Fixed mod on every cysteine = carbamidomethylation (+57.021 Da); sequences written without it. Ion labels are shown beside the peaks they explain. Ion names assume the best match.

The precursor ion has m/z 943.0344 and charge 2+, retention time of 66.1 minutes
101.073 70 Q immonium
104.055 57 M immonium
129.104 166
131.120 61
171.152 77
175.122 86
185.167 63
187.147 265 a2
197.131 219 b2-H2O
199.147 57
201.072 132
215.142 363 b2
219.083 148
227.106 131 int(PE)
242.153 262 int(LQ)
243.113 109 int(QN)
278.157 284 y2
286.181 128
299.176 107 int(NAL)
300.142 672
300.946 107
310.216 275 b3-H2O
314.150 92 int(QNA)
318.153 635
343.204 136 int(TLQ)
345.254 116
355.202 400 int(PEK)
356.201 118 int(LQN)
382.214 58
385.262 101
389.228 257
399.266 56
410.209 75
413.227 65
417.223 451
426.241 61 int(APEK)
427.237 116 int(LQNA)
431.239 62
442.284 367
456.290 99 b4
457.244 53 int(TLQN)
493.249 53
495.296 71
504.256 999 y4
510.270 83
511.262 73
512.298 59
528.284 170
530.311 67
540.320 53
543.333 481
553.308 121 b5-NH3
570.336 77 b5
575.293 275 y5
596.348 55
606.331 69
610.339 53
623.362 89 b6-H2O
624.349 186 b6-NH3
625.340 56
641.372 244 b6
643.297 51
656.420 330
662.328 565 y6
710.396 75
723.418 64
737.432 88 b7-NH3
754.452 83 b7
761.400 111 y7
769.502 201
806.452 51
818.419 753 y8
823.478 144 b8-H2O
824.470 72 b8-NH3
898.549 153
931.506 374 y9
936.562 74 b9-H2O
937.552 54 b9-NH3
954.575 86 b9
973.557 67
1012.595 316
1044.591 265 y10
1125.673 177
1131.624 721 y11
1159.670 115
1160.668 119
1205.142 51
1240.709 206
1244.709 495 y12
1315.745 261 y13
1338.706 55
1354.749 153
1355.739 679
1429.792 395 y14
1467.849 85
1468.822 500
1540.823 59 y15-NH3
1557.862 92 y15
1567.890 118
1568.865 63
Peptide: ITLQNALSLIGVSAPEKM
Probability: 0.90
Modifications: none
Precursor mass error: +8.1 ppm
Backbone bonds with an ion: 14 of 17
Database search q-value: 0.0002
Species: Brochothrix thermosphacta
Neutral mass: 1884.054 Da
Stretches of unproven order: I1-T2, P15-E16, K17-M18

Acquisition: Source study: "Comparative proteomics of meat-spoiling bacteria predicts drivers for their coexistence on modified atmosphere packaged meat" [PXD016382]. Recorded for this sample: material: bacterial cells; medium: meat simulation medium; time: exponential growth phase. The protein sample was treated with trypsin for digestion. Acquisition: HCD on Q Exactive HF-X.